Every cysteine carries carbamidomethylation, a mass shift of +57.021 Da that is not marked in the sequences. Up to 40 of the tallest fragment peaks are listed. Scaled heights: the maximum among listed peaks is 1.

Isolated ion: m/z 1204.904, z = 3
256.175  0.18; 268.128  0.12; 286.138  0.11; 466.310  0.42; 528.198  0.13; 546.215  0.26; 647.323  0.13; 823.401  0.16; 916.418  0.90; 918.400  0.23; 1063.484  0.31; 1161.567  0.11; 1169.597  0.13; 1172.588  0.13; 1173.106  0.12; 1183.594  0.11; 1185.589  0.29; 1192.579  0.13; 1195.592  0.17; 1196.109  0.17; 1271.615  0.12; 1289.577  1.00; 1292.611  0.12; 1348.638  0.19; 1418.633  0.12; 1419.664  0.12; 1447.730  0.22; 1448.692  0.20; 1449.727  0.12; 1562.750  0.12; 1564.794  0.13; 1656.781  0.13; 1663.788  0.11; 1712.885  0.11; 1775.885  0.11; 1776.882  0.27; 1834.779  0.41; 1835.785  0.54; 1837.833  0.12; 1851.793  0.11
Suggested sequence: RVPLPAM(+15.99)TSTDYVN(+0.98)TIPTSMEPEFPGDEEIEK with an M+2 precursor (likely, 70%); or RVPLPAM(+15.99)TSTDYVNTIPTSMEPEFPGDEEIEK with an M+3 precursor (long shot, 15%)
Precursor neutral mass: 3611.690 Da (M+2 peak)
Fragment assignments for the leading candidate: 256.175 = b2 | 268.128 = internal PTS-H2O | 286.138 = internal PTS | 466.310 = b4 | 647.323 = y5 | 823.401 = b15-H2O 2+ | 916.418 = y8 | 1063.484 = y9 | 1161.567 = b21 2+ | 1185.589 = b11 | 1289.577 = y11 | 1348.638 = b12 | 1418.633 = y12 | 1447.730 = b13 | 1562.750 = b14 | 1663.788 = b15 | 1712.885 = b16-CH4SO | 1776.882 = b16 | 1834.779 = y16 | 1835.785 = y16 13C

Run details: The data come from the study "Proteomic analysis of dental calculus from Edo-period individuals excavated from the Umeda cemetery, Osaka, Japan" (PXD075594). Experimental condition: organism: Homo sapiens; material: dental calculus (archaeological). Proteins were proteolysed with trypsin. MS/MS on Q Exactive Plus, fragmentation by HCD.